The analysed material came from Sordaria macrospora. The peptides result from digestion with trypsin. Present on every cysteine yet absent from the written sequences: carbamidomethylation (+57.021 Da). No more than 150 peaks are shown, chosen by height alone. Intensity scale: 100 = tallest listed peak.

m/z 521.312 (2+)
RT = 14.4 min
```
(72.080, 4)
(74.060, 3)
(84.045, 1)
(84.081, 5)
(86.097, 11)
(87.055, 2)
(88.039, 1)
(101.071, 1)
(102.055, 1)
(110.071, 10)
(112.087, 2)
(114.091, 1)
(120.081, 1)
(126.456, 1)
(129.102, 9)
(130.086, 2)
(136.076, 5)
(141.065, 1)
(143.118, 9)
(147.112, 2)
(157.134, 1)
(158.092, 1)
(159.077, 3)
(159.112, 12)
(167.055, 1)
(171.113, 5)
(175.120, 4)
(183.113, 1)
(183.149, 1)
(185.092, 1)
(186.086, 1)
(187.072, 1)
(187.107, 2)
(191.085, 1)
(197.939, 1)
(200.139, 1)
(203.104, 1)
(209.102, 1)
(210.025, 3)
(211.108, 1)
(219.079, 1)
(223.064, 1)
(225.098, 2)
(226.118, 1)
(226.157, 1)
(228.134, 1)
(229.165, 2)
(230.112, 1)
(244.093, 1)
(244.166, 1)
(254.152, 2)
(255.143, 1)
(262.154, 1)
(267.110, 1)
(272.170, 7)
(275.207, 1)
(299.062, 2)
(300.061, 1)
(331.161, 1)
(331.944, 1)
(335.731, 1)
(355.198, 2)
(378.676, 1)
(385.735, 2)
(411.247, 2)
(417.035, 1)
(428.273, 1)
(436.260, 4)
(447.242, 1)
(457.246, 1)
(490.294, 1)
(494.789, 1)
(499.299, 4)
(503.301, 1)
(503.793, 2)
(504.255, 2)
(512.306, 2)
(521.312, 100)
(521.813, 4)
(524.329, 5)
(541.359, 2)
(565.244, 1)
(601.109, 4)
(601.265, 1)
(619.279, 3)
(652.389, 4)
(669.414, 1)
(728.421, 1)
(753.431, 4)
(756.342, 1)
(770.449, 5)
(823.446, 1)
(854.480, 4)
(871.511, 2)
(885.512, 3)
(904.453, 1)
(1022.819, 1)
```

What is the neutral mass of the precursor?
Neutral mass = 2 × (m/z − 1.00728) = 1040.609 Da.

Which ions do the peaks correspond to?
175.120: y1 | 272.170: y2 | 428.273: y3 | 541.359: y4 | 669.414: y5 | 871.511: y7 | 436.260: y7 2+ | 171.113: b2 | 770.449: b7 | 385.735: b7 2+ | 158.092: y1-NH3 | 255.143: y2-NH3 | 411.247: y3-NH3 | 524.329: y4-NH3 | 652.389: y5-NH3 | 854.480: y7-NH3 | 254.152: b3-H2O | 355.198: b4-H2O | 753.431: b7-NH3 | 143.118: a2 | 244.166: a3 | 512.306: prec-H2O 2+ | 521.312: prec 2+ | 331.161: internal TTQ | 499.299: internal TQLR | 74.060: T immonium | 84.045: Q-NH3 immonium | 86.097: L/I immonium | 101.071: Q immonium | 112.087: R-NH3 immonium | 521.813: prec 2+ 13C

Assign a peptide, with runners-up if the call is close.
GLTTQLRPR (confidence 0.99)

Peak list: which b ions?
b2 and b7.

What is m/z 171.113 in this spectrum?
Peak m/z 171.113 -> b2: the first 2 residues (GL), charge 1+.

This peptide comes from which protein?
Reticulon-like protein (SMACR_00989, A0A8S8ZN34), residues 152 to 160.